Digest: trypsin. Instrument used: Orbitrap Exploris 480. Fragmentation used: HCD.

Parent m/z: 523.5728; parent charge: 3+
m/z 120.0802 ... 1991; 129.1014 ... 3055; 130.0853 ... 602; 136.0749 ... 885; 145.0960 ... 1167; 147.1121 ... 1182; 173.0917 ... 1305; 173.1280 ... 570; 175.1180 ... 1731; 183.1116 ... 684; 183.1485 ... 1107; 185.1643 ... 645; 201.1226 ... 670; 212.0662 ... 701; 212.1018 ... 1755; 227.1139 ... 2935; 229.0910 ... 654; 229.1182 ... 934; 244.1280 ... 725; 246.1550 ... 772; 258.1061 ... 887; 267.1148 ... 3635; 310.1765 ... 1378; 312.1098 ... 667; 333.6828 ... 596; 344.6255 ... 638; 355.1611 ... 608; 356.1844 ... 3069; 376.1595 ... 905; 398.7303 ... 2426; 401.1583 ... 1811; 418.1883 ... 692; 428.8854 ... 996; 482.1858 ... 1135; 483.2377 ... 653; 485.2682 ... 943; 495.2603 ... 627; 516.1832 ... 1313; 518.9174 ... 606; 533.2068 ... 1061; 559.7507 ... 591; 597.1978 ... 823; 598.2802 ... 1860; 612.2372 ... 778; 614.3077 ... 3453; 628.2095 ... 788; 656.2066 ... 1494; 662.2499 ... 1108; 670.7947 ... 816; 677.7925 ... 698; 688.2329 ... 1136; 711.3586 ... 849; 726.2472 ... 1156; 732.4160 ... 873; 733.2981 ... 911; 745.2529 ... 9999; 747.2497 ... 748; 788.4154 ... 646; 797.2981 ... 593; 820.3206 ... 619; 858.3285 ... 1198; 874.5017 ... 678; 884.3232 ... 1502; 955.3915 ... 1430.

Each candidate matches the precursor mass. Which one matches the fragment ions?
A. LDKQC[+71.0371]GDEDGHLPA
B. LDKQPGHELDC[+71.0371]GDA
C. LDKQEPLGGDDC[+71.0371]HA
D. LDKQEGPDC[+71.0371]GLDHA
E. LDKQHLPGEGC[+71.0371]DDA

Choose C, LDKQEPLGGDDC[+71.0371]HA. Matches (b and y ions) = 3 for A, 3 for B, 14 for C, 7 for D and 3 for E.

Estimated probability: 90%
Peak identities: a2+ 201.1226; y2+ 227.1139; b2+ 229.1182; y6++ 344.6255; int QEP 355.1611; b6++ 356.1844; y3+ 401.1583; b4+ 485.2682; y4+ 516.1832; b5+ 614.3077; y12++ 670.7947; y6+ 688.2329; b6+ 711.3586; y7+ 745.2529; y8+ 858.3285; y9+ 955.3915